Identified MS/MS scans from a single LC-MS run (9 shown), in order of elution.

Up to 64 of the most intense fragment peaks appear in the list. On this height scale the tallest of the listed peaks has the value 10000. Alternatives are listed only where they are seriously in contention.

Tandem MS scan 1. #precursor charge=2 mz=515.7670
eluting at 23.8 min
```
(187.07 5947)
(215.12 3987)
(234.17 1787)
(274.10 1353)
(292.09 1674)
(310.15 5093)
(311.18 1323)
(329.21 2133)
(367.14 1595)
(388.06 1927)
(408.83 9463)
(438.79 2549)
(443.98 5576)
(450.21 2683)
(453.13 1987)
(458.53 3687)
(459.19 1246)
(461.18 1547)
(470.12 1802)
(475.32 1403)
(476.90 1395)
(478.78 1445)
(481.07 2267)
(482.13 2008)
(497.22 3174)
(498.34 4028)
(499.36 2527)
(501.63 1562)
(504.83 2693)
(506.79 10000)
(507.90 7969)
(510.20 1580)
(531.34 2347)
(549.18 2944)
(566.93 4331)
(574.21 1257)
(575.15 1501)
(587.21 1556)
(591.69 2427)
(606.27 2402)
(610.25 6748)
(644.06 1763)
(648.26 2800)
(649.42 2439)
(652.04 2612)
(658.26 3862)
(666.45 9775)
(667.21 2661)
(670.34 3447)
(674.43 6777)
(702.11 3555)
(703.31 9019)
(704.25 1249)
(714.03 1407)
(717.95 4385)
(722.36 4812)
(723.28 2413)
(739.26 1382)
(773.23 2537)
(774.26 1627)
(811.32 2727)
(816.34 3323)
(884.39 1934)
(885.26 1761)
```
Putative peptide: SGLADAQAAAR
Reliability: 90%
Modified residues: none | Elemental formula: C41H71N15O16 | Calculated monoisotopic mass: 1029.5203 Da | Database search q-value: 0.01
Marked peaks: 329.21 [b_4] | 388.06 [y_4] | 443.98 [y_9^2+ or b_5] | 497.22 [b_6-H2O] | 506.79 [prec-H2O^2+] | 587.21 [y_6] | 702.11 [y_7] | 773.23 [y_8] | 774.26 [y_8 iso1]

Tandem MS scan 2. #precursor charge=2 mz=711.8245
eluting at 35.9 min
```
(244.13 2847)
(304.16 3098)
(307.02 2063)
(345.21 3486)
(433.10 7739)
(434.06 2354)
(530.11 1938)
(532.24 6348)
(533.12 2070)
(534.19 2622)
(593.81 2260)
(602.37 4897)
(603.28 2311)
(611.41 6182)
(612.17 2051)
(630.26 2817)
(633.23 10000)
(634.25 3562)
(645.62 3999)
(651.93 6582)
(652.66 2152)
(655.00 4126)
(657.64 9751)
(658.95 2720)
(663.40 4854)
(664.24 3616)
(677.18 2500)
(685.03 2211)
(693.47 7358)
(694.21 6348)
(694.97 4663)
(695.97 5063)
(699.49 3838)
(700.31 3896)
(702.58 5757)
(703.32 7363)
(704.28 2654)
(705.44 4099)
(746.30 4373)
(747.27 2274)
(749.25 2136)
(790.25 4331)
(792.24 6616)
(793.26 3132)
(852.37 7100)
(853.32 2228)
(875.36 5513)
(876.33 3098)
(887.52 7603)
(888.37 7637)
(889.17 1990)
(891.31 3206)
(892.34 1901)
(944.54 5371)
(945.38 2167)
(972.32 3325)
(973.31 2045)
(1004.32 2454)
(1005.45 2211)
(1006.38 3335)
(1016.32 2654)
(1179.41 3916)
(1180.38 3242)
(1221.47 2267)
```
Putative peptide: MTDAEELTVEER
Reliability: 99%
Modified residues: none | Elemental formula: C57H95N15O25S | Calculated monoisotopic mass: 1421.6344 Da | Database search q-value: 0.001
Marked peaks: 304.16 [y_2] | 433.10 [y_3] | 434.06 [y_3 iso1] | 530.11 [b_5-H2O] | 532.24 [y_4] | 533.12 [y_4 iso1] | 633.23 [y_5] | 634.25 [y_5 iso1] | 677.18 [b_6] | 702.58 [prec-H2O^2+] | 746.30 [y_6] | 747.27 [y_6 iso1] | 790.25 [b_7] | 875.36 [y_7] | 876.33 [y_7 iso1] | 891.31 [b_8] | 892.34 [b_8 iso1] | 972.32 [b_9-H2O] | 973.31 [b_9-H2O iso1] | 1004.32 [y_8]

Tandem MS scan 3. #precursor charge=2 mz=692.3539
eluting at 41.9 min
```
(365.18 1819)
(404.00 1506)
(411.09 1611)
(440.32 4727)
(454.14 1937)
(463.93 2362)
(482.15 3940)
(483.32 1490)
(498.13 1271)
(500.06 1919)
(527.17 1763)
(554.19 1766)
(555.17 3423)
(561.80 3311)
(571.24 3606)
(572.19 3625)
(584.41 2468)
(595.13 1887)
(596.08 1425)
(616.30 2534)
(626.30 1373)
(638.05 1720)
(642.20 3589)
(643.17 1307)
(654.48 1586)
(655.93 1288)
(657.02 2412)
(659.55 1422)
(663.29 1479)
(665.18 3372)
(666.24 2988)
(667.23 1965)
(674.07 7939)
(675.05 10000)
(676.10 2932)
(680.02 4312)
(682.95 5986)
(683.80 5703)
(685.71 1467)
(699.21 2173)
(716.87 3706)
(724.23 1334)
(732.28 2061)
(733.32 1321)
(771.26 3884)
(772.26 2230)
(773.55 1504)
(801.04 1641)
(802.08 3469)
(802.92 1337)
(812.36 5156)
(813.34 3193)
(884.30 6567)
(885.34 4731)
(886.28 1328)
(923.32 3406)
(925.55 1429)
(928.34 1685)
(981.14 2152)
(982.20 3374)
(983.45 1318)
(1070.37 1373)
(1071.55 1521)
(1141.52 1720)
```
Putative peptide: EIASVIESGSYTK
Reliability: 99%
Modified residues: none | Elemental formula: C60H98N14O23 | Calculated monoisotopic mass: 1382.6929 Da | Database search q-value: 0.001
Marked peaks: 411.09 [y_3] | 482.15 [b_5-H2O] | 483.32 [b_5-H2O iso1] | 498.13 [y_4] | 500.06 [b_5] | 555.17 [y_5] | 571.24 [y_11^2+] | 642.20 [y_6] | 643.17 [y_6 iso1] | 682.95 [prec-H2O^2+] | 724.23 [b_7-H2O] | 771.26 [y_7] | 772.26 [y_7 iso1] | 884.30 [y_8] | 885.34 [y_8 iso1] | 983.45 [y_9] | 1070.37 [y_10] | 1141.52 [y_11]

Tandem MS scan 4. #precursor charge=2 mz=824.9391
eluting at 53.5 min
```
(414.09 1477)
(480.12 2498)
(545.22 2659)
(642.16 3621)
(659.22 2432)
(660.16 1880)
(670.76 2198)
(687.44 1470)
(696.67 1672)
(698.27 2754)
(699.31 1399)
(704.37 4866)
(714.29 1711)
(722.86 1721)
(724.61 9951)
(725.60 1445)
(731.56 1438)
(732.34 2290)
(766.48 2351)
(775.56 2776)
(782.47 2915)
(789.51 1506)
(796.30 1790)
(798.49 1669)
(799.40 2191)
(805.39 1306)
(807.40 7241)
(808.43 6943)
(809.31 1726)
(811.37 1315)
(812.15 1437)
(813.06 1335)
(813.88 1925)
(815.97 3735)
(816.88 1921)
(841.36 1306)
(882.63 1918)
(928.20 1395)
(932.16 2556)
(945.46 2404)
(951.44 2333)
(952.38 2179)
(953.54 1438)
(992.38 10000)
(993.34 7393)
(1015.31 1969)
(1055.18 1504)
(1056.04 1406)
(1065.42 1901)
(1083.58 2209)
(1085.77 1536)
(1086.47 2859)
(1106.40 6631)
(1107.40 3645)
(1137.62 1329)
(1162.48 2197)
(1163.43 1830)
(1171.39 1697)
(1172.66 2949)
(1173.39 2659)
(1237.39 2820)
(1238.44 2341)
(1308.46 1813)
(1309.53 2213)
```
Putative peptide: YGLNHITYLIEQGK
Reliability: 90%
Modified residues: none | Elemental formula: C76H117N19O22 | Calculated monoisotopic mass: 1647.8621 Da | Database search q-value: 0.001
Marked peaks: 687.44 [y_6] | 698.27 [b_6] | 699.31 [b_6 iso1] | 782.47 [b_7-NH3] | 799.40 [b_7] | 815.97 [prec-H2O^2+] | 945.46 [b_8-NH3] | 951.44 [y_8]

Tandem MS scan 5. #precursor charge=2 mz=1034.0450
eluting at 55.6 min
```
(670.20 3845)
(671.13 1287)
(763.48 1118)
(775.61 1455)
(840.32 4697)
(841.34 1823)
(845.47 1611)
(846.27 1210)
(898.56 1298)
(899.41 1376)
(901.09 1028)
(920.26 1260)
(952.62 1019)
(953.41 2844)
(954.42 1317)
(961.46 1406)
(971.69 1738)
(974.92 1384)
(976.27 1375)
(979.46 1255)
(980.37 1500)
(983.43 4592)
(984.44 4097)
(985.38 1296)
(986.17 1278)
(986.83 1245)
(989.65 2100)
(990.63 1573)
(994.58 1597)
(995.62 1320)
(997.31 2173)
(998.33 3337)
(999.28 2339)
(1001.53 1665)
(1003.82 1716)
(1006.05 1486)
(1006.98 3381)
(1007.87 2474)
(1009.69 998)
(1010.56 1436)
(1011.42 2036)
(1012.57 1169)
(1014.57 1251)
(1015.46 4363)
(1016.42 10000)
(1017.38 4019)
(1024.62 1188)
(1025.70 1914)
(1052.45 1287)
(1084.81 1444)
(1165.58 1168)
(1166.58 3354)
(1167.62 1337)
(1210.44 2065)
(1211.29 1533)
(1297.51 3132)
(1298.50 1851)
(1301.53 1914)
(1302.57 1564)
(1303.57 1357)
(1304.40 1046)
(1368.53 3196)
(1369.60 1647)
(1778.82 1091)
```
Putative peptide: LNTVSAIASGTVLGIHEDNR
Reliability: 90%
Modified residues: none | Elemental formula: C87H147N27O31 | Calculated monoisotopic mass: 2066.0756 Da | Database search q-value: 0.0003
Marked peaks: 670.20 [y_5] | 671.13 [y_5 iso1] | 840.32 [y_7] | 841.34 [y_7 iso1] | 953.41 [y_8] | 954.42 [y_8 iso1] | 1015.46 [b_11] | 1052.45 [y_9] | 1210.44 [y_11] | 1211.29 [y_11 iso1] | 1297.51 [y_12] | 1298.50 [y_12 iso1] | 1368.53 [y_13] | 1369.60 [y_13 iso1] | 1778.82 [b_18]

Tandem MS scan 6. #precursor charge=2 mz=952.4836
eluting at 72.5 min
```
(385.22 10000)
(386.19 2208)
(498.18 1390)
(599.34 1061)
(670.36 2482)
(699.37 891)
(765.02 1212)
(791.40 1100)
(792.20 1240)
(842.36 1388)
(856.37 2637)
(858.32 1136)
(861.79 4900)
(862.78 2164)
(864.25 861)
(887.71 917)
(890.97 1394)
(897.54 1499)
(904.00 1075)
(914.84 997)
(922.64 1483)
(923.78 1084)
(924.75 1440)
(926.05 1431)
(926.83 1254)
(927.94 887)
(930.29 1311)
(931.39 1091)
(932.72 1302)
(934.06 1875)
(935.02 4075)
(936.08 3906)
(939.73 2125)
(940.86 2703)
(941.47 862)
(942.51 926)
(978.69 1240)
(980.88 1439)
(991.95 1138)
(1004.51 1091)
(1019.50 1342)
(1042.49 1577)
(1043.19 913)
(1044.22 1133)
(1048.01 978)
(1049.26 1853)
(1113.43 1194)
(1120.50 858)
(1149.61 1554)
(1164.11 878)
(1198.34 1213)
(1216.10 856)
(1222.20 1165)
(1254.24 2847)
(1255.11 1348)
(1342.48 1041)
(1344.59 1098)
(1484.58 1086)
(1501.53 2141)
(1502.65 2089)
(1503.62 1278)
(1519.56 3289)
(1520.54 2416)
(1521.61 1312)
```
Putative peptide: FSVEVNDAGEWATIPLR
Reliability: 99%
Modified residues: none | Elemental formula: C86H130N22O27 | Calculated monoisotopic mass: 1902.9476 Da | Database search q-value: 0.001
Marked peaks: 385.22 [y_3] | 386.19 [y_3 iso1] | 498.18 [y_4] | 599.34 [y_5] | 670.36 [y_6] | 791.40 [b_7] | 856.37 [y_7] | 1042.49 [y_9] | 1113.43 [y_10] | 1342.48 [y_12] | 1519.56 [b_14] | 1520.54 [b_14 iso1]

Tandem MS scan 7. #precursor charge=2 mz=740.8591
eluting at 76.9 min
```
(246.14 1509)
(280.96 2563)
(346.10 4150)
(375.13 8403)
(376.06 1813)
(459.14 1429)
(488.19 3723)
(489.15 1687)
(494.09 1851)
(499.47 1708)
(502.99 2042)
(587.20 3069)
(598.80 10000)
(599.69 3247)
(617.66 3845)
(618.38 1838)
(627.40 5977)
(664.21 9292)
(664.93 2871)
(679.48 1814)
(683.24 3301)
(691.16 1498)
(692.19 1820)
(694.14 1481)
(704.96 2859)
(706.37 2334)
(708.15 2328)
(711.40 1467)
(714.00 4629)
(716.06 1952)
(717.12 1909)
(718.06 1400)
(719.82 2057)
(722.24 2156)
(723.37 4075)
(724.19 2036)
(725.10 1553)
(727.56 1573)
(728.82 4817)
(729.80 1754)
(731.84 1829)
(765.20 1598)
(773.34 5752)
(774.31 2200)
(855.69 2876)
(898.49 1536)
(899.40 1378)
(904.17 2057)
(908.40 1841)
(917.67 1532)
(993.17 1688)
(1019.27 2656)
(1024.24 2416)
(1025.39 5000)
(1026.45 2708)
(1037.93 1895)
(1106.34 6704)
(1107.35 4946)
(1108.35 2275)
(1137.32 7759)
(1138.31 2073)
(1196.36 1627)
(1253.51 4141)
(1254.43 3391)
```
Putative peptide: NLFSDMGEVLEAR
Reliability: 99%
Modified residues: none | Elemental formula: C63H101N17O22S | Calculated monoisotopic mass: 1479.7028 Da | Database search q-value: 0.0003
Marked peaks: 246.14 [y_2] | 375.13 [y_3 or b_3] | 488.19 [y_4] | 587.20 [y_5] | 627.40 [y_11^2+] | 691.16 [b_6-NH3] | 708.15 [b_6] | 731.84 [prec-H2O^2+] | 765.20 [b_7] | 773.34 [y_7] | 774.31 [y_7 iso1] | 1019.27 [y_9] | 1106.34 [y_10] | 1107.35 [y_10 iso1] | 1253.51 [y_11] | 1254.43 [y_11 iso1]

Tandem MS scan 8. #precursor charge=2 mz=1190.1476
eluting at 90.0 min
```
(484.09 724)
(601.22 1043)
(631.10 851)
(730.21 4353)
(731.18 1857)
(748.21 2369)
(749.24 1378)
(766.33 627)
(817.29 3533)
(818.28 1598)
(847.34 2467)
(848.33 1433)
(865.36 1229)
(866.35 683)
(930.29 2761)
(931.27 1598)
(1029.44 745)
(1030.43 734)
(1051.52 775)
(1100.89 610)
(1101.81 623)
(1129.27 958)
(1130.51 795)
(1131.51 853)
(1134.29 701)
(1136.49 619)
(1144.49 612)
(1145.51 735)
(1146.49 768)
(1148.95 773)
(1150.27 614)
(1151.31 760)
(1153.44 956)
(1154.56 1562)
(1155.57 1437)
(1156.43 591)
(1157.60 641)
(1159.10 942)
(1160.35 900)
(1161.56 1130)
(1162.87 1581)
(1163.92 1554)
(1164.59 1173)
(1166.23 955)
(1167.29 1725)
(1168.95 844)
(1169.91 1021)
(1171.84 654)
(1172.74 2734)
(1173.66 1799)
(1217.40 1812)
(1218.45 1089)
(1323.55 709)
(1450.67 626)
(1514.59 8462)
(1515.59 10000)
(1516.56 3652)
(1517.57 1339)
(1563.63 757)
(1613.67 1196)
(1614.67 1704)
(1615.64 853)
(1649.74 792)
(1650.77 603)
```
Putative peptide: FVSVVSFVPSLSTVLSPETVER
Reliability: 90%
Modified residues: none | Elemental formula: C109H175N25O34 | Calculated monoisotopic mass: 2378.2733 Da | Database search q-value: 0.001
Marked peaks: 601.22 [b_6-H2O] | 730.21 [y_6] | 731.18 [y_6 iso1] | 748.21 [b_7-H2O] | 749.24 [b_7-H2O iso1] | 766.33 [b_7] | 817.29 [y_7] | 818.28 [y_7 iso1] | 847.34 [b_8-H2O] | 848.33 [b_8-H2O iso1] | 865.36 [b_8] | 866.35 [b_8 iso1] | 930.29 [y_8] | 931.27 [y_8 iso1] | 1029.44 [y_9] | 1144.49 [b_11-H2O] | 1145.51 [b_11-NH3] | 1217.40 [y_11] | 1218.45 [y_11 iso1] | 1514.59 [y_14] | 1515.59 [y_14 iso1] | 1613.67 [y_15] | 1649.74 [b_16] | 1650.77 [b_16 iso1]

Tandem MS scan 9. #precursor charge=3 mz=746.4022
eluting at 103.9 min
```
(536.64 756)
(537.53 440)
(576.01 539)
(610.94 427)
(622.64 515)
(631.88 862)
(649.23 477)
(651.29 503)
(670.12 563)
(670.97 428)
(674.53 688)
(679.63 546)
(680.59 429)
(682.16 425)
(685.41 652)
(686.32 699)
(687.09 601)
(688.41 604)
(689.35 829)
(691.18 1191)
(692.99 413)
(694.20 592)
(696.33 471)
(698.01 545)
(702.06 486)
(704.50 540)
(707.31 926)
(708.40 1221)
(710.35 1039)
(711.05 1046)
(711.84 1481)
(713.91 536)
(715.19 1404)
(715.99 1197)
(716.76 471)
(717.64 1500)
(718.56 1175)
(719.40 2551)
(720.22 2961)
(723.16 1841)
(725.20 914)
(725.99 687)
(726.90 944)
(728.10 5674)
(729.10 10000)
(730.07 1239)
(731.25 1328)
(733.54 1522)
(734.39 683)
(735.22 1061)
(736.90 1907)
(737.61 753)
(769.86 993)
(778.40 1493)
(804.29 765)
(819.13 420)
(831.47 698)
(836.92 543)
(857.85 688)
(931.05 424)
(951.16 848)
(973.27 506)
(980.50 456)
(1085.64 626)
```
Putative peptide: LFNMINELPTIFEVVTGTAK
Reliability: 90%
Modified residues: none | Elemental formula: C103H165N23O30S | Calculated monoisotopic mass: 2236.1813 Da | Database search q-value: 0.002
Marked peaks: 631.88 [y_12^2+] | 688.41 [y_13^2+] | 708.40 [b_12-H2O^2+] | 717.64 [b_12^2+] | 733.54 [b_6] | 734.39 [b_6 iso1] | 951.16 [b_17-H2O^2+]

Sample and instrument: Digested with trypsin. Ions fragmented via CID. Expect fragment mass errors of up to 0.5 m/z.